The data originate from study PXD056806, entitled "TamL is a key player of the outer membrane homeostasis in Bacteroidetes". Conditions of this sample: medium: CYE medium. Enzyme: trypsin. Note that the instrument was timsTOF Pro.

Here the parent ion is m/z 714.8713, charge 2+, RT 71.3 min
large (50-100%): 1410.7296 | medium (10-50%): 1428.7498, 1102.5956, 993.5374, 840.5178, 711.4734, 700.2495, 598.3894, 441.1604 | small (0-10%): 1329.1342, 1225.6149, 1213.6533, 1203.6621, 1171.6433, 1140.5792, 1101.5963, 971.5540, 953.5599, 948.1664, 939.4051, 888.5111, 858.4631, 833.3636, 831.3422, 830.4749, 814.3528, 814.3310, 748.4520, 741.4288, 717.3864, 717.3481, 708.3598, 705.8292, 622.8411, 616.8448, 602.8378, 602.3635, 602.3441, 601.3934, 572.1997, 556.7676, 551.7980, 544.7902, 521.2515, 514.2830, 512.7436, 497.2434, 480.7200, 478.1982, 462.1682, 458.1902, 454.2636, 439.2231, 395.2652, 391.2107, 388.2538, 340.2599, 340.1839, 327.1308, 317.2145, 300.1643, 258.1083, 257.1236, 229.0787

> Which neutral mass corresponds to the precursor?
That works out to 1427.728 Da: (m/z − 1.00728) × 2.

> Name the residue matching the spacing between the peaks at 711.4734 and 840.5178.
Peak-to-peak difference 129.0444; matches glutamate (E), residue mass 129.0426.

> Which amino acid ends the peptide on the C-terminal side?
Lysine, i.e. K.

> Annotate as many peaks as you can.
317.2145 is y3, 388.2538 is y4, 598.3894 is y6, 711.4734 is y7, 840.5178 is y8, 971.5540 is y9, 1171.6433 is y11, 258.1083 is b2, 458.1902 is b4, 831.3422 is b7, 1225.6149 is b11, 953.5599 is y9-H2O, 441.1604 is b4-NH3, 572.1997 is b5-NH3, 700.2495 is b6-H2O, 814.3310 is b7-NH3, 340.1839 is internal-ELP, 395.2652 is internal-LPIA

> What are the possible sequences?
QEAEMELPIALGK (confidence 0.99)

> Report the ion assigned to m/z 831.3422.
m/z 831.3422 = b7; the first 7 residues (QEAEMEL), charge 1+.

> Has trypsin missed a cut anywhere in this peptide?
There are none.

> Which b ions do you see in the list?
b2, b4, b7 and b11.